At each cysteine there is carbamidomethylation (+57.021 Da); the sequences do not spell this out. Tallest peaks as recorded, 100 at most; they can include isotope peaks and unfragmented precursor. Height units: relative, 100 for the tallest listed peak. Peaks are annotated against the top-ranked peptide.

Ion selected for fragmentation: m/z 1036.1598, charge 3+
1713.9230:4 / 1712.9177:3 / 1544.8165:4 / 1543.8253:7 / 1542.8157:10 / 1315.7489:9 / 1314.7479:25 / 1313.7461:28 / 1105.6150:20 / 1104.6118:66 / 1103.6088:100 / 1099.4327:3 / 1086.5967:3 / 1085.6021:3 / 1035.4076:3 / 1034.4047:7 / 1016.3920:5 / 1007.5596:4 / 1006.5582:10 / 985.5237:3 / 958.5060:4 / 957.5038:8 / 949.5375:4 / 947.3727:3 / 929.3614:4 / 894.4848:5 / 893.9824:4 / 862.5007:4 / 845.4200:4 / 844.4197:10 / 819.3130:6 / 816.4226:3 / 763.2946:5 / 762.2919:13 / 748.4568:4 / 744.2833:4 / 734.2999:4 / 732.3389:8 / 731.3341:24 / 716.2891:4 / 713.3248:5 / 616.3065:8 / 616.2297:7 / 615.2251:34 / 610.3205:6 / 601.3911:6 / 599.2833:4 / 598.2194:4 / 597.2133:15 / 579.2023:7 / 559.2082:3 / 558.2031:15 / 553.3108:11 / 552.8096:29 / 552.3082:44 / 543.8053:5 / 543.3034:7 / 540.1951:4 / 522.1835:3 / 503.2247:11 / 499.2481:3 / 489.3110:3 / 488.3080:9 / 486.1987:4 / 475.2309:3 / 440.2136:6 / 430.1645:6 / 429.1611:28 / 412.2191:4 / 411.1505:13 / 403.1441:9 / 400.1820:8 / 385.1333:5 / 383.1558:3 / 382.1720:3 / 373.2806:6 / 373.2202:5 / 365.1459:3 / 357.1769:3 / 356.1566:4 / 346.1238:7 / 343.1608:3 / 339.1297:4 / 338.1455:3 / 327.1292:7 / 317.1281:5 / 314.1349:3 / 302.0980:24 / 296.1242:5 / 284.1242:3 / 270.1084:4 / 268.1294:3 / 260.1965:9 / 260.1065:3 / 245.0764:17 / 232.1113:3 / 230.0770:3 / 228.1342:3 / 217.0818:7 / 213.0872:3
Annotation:
y2+ 260.1965
y3+ 373.2806
y4+ 488.3080
y5+ 601.3911
y6+ 748.4568
y7+ 862.5007
y8+ 949.5375
y9+ 1006.5582
y10+ 1103.6088
y10++ 552.3082
y12+ 1313.7461
y15+ 1542.8157
y17+ 1712.9177
b2+ 213.0872
b3+ 314.1349
b4+ 429.1611
b5+ 558.2031
b6+ 615.2251
b7+ 762.2919
b8+ 819.3130
b9+ 947.3727
b10+ 1034.4047
y10-H2O+ 1085.6021
y10-H2O++ 543.3034
b3-H2O+ 296.1242
b4-H2O+ 411.1505
b5-H2O+ 540.1951
b6-H2O+ 597.2133
b7-H2O+ 744.2833
b9-H2O+ 929.3614
b10-H2O+ 1016.3920
a7+ 734.2999
int. TD 217.0818
int. GIG 228.1342
int. GGD 230.0770
int. CV-CO 232.1113
int. DE 245.0764
int. CV 260.1065
int. GDP 270.1084
int. DEG 302.0980
int. CVG 317.1281
int. GGDP 327.1292
int. IGGD 343.1608
int. TDE 346.1238
int. PGSN 356.1566
int. TDEG 403.1441
int. PGSNF 503.2247
int. PGSNFI 616.3065
b4+ isotope 430.1645
y4+ isotope 489.3110
y10-H2O++ isotope 543.8053
y10++ isotope 552.8096
y10++ 2nd isotope 553.3108
b5+ isotope 559.2082
b6-H2O+ isotope 598.2194
b6+ isotope 616.2297
b7+ isotope 763.2946
y9+ isotope 1007.5596
b10+ isotope 1035.4076
y10-H2O+ isotope 1086.5967
y10+ isotope 1104.6118
y10+ 2nd isotope 1105.6150
y12+ isotope 1314.7479
y12+ 2nd isotope 1315.7489
y15+ isotope 1543.8253
y15+ 2nd isotope 1544.8165
y17+ isotope 1713.9230
Proposed sequence: [-17.0265]-QTTDEGFGQSTCVGIGGDPIPGSNFIDILK (confidence 99%)
Modifications: cyclisation to pyroglutamate on the N-terminus; Calculated mass: 3105.4601 Da; Error: -0.8 ppm; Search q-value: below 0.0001; Neutral mass: 3105.458 Da; Order not shown by the fragments: Q1-T2, T11-V13, G14-I15, G16-D18, P19-I20, L29-K30

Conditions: Sample from Aliivibrio salmonicida LFI1238. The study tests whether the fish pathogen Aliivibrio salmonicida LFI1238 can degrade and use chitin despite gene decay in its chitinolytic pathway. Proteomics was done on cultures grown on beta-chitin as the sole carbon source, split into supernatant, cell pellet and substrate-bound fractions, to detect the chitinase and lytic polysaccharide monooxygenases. Experimental condition: strain: LFI1238; medium: minimal medium with 1% beta-chitin as sole carbon source; time: mid-exponential phase. Proteins were subjected to digestion with trypsin. Fragmentation was carried out by HCD, with Q Exactive as the instrument.